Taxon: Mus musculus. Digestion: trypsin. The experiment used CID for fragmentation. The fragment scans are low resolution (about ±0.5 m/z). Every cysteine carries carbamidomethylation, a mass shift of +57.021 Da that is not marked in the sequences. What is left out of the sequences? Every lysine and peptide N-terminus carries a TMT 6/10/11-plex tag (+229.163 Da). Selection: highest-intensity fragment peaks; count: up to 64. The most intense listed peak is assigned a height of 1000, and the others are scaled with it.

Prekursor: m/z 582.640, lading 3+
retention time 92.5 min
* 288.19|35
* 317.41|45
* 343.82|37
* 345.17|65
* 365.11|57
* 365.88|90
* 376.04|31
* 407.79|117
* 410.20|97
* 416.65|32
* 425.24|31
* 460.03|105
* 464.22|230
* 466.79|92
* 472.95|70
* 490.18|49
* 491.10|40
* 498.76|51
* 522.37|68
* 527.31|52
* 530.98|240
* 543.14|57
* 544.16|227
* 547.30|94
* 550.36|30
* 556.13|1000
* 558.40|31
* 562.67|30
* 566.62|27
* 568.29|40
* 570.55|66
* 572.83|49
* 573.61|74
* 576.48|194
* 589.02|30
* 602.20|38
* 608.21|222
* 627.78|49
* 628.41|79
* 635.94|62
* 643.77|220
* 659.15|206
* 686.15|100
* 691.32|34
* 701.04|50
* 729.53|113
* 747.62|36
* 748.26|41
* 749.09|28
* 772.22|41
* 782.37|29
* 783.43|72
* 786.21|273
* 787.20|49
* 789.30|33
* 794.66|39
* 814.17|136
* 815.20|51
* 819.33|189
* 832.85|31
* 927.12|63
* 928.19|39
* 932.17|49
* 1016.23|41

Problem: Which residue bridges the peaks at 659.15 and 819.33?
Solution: The match is cysteine (C) with carbamidomethylation: gap 160.18, residue mass 160.03.

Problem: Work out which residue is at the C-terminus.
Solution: R = arginine.

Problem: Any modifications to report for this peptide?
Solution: None to report.

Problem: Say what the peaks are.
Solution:
y3: 345.17
y4: 460.03
y6: 602.20
y7: 659.15
y8: 819.33
y8^2+: 410.20
y9: 932.17
y9^2+: 466.79
b4: 686.15
b5: 814.17
b5^2+: 407.79
b6^2+: 464.22
b7^2+: 544.16
b9^2+: 608.21
b10^2+: 643.77
b12^2+: 729.53
y5 or y10^2+: 530.98
b13^2+ or a5: 786.21
precursor-H2O^3+: 576.48
b5 isotope: 815.20

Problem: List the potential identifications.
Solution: EDLVQICGAADGIR, 0.99

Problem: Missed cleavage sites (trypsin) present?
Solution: Missed cleavages: none.

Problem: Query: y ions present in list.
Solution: y3, y4, y6, y7, y8 and y9.